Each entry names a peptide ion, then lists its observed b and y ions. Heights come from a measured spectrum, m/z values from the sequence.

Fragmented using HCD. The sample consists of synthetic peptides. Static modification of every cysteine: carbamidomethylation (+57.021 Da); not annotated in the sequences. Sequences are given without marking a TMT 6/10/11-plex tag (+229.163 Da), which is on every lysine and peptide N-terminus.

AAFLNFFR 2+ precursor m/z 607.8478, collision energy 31
[
1. 175.1190 ... 67 [y1]
2. 301.2073 ... 30 [b1]
3. 322.1874 ... 5 [y2]
4. 372.2444 ... 26 [b2]
5. 469.2558 ... 4 [y3]
6. 519.3129 ... 52 [b3]
7. 583.2987 ... 7 [y4]
8. 632.3969 ... 45 [b4]
9. 696.3828 ... 12 [y5]
10. 746.4398 ... 100 [b5]
11. 843.4512 ... 24 [y6]
12. 893.5082 ... 66 [b6]
13. 914.4883 ... 45 [y7]
14. 1040.5767 ... 28 [b7]
]

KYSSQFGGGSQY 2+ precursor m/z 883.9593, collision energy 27
[
1. 310.1397 ... 6 [y2]
2. 397.1718 ... 2 [y3]
3. 511.2147 ... 2 [y5]
4. 568.2361 ... 6 [y6]
5. 587.4281 ... 10 [b1]
6. 600.3448 ... 16 [b6++]
7. 628.8556 ... 14 [b7++]
8. 657.3663 ... 21 [b8++]
9. 685.8771 ... 29 [b9++]
10. 715.3046 ... 4 [y7]
11. 729.3931 ... 50 [b10++]
12. 750.4915 ... 5 [b2]
13. 793.4224 ... 100 [b11++]
14. 837.5234 ... 6 [b3]
15. 924.5555 ... 7 [b4]
16. 1052.6140 ... 21 [b5]
17. 1180.4906 ... 2 [y11]
18. 1199.6825 ... 18 [b6]
19. 1256.7040 ... 10 [b7]
20. 1313.7255 ... 7 [b8]
21. 1370.7468 ... 10 [b9]
22. 1457.7789 ... 12 [b10]
23. 1585.8375 ... 1 [b11]
]

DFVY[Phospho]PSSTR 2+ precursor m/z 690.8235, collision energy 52
[
1. 175.1190 ... 47 [y1]
2. 276.1666 ... 11 [y2]
3. 345.1971 ... 100 [b1]
4. 363.1987 ... 7 [y3]
5. 450.2307 ... 2 [y4]
6. 492.2656 ... 67 [b2]
7. 547.2834 ... 11 [y5]
8. 591.3340 ... 32 [b3]
9. 834.3636 ... 3 [b4]
]

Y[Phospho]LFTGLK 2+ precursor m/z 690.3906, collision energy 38
[
1. 376.2757 ... 100 [y1]
2. 473.1999 ... 83 [b1]
3. 489.3598 ... 25 [y2]
4. 546.3813 ... 63 [y3]
5. 586.2839 ... 50 [b2]
6. 647.4290 ... 58 [y4]
7. 733.3524 ... 42 [b3]
8. 794.4974 ... 46 [y5]
9. 834.4000 ... 15 [b4]
10. 891.4215 ... 19 [b5]
11. 907.5814 ... 33 [y6]
12. 1004.5056 ... 26 [b6]
]

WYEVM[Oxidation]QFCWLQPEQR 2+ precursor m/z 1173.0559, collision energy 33
[
1. 175.1190 ... 26 [y1]
2. 303.1775 ... 50 [y2]
3. 416.2495 ... 76 [b1]
4. 432.2201 ... 4 [y3]
5. 529.2729 ... 100 [y4]
6. 579.3129 ... 39 [b2]
7. 657.3315 ... 28 [y5]
8. 708.3555 ... 81 [b3]
9. 770.4155 ... 17 [y6]
10. 807.4238 ... 54 [b4]
11. 954.4592 ... 9 [b5]
12. 956.4948 ... 15 [y7]
13. 1082.5178 ... 9 [b6]
14. 1116.5255 ... 17 [y8]
15. 1229.5863 ... 6 [b7]
16. 1263.5939 ... 13 [y9]
17. 1389.6169 ... 6 [b8]
18. 1391.6525 ... 15 [y10]
19. 1538.6879 ... 2 [y11]
20. 1575.6962 ... 2 [b9]
21. 1637.7563 ... 2 [y12]
22. 1816.8389 ... 4 [b11]
]

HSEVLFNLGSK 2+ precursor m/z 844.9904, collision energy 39
[
1. 367.2291 ... 74 [b1]
2. 376.2757 ... 41 [y1]
3. 398.2318 ... 2 [b5++]
4. 454.2611 ... 28 [b2]
5. 463.3078 ... 26 [y2]
6. 520.3292 ... 66 [y3]
7. 583.3038 ... 100 [b3]
8. 633.4133 ... 32 [y4]
9. 682.3721 ... 78 [b4]
10. 747.4562 ... 38 [y5]
11. 795.4562 ... 50 [b5]
12. 894.5247 ... 42 [y6]
13. 942.5247 ... 20 [b6]
14. 1007.6087 ... 31 [y7]
15. 1056.5675 ... 32 [b7]
16. 1106.6771 ... 14 [y8]
17. 1169.6516 ... 9 [b8]
18. 1226.6731 ... 6 [b9]
19. 1235.7197 ... 9 [y9]
20. 1313.7051 ... 3 [b10]
21. 1322.7517 ... 26 [y10]
]

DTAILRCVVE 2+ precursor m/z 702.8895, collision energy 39
[
1. 148.0604 ... 10 [y1]
2. 247.1288 ... 15 [y2]
3. 345.1971 ... 51 [b1]
4. 346.1973 ... 5 [y3]
5. 446.2448 ... 20 [b2]
6. 450.2792 ... 44 [b6++]
7. 506.2279 ... 2 [y4]
8. 517.2819 ... 59 [b3]
9. 530.2946 ... 31 [b7++]
10. 530.7946 ... 14 [y9++]
11. 579.8287 ... 26 [b8++]
12. 629.3630 ... 22 [b9++]
13. 630.3660 ... 100 [b4]
14. 662.3290 ... 8 [y5]
15. 743.4501 ... 34 [b5]
16. 775.4131 ... 8 [y6]
17. 888.4971 ... 8 [y7]
18. 899.5512 ... 2 [b6]
19. 959.5342 ... 13 [y8]
20. 1060.5819 ... 50 [y9]
]

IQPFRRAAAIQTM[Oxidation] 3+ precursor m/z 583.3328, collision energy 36
[
1. 166.0532 ... 100 [y1]
2. 267.1009 ... 70 [y2]
3. 343.2543 ... 20 [b1]
4. 395.1595 ... 4 [y3]
5. 436.2712 ... 7 [b5++]
6. 471.3128 ... 24 [b2]
7. 514.3218 ... 30 [b6++]
8. 549.8403 ... 7 [b7++]
9. 585.3589 ... 13 [b8++]
10. 620.8774 ... 48 [b9++]
11. 677.4195 ... 59 [b10++]
12. 715.4340 ... 7 [b4]
13. 741.4487 ... 67 [b11++]
14. 791.9726 ... 13 [b12++]
]

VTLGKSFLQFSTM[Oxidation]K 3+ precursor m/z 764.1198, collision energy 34
[
1. 329.2386 ... 43 [b1]
2. 376.2757 ... 29 [y1]
3. 430.2863 ... 14 [b2]
4. 522.8445 ... 14 [b6++]
5. 543.3704 ... 14 [b3]
6. 596.3787 ... 57 [b7++]
7. 652.9208 ... 71 [b8++]
8. 711.3909 ... 29 [y4]
9. 716.9500 ... 100 [b9++]
10. 790.4843 ... 43 [b10++]
11. 834.0002 ... 14 [b11++]
12. 858.4592 ... 14 [y5]
13. 981.5604 ... 14 [y13++]
]